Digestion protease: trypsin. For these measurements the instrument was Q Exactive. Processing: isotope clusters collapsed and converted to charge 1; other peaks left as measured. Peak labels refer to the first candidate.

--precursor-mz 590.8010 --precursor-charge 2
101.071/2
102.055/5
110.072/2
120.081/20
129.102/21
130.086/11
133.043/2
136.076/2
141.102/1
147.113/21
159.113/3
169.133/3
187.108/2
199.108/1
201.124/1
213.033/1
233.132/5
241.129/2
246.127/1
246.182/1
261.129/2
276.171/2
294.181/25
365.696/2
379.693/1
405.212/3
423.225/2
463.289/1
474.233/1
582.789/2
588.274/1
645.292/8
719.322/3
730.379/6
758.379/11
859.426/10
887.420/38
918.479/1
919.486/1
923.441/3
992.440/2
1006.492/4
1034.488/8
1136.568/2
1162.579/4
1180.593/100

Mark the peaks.
147.113 y1, 294.181 y2, 423.225 y3, 923.441 y8, 474.233 b4, 588.274 b5, 645.292 b6, 758.379 b7, 379.693 b7²⁺, 887.420 b8, 1034.488 b9, 129.102 y1-H2O, 130.086 y1-NH3, 276.171 y2-H2O, 405.212 y3-H2O, 241.129 b2-NH3, 730.379 a7, 859.426 a8, 1006.492 a9, 1180.593 parent, 102.055 Imm-E, 120.081 Imm-F

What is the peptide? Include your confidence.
{"TRSENGLEFK": 0.99}

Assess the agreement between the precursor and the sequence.
The expected m/z is 590.8015, making the error -0.8 ppm.

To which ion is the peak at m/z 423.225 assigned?
The peak at m/z 423.225 comes from y3, that is, the last 3 residues (EFK), charge 1+.

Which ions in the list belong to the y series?
y1, y2, y3 and y8.